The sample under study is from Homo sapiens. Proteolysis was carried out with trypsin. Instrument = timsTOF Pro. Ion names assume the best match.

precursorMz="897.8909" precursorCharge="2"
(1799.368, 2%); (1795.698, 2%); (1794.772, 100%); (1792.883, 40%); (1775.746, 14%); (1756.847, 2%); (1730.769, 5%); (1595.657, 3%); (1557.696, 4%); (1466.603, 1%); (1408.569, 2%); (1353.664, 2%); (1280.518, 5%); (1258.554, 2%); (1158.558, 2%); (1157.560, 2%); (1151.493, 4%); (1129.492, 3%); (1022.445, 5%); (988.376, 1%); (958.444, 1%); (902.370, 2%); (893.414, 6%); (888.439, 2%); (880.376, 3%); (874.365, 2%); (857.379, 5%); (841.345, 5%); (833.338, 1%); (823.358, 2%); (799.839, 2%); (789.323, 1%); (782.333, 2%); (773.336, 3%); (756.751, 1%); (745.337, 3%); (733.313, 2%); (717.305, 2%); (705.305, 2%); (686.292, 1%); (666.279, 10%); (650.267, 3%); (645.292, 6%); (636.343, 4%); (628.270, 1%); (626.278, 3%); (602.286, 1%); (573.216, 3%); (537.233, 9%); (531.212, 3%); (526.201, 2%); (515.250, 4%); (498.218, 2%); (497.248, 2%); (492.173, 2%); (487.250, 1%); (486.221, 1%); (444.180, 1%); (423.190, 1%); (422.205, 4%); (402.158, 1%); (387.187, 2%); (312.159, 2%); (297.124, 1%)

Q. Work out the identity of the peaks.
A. y(3) at 423.190, y(4) at 537.233, y(5) at 666.279, y(7) at 893.414, y(8) at 1022.445, y(9) at 1151.493, y(10) at 1280.518, y(11) at 1408.569, y(12)^2 at 733.313, y(14)^2 at 841.345, b(4) at 387.187, b(5) at 515.250, b(7) at 773.336, b(8) at 902.370, b(10) at 1129.492, b(11) at 1258.554, y(8)-CH4SO at 958.444, y(13)-NH3^2 at 789.323, b(3)-H2O at 312.159, b(5)-NH3 at 498.218, b(6)-H2O at 626.278, a(5) at 487.250, a(7) at 745.337, precursor at 1794.772, internal SEGQ at 402.158, internal EENL at 486.221

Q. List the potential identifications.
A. LSEGQEEENLENEM[Oxidation]K (confidence 0.99)

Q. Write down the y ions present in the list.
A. y3, y4, y5, y7, y8, y9, y10, y11, y12 and y14.

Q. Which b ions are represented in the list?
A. b4, b5, b7, b8, b10 and b11.

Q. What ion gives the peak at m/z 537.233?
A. m/z 537.233 = y(4); the last 4 residues (NEMK), charge 1+.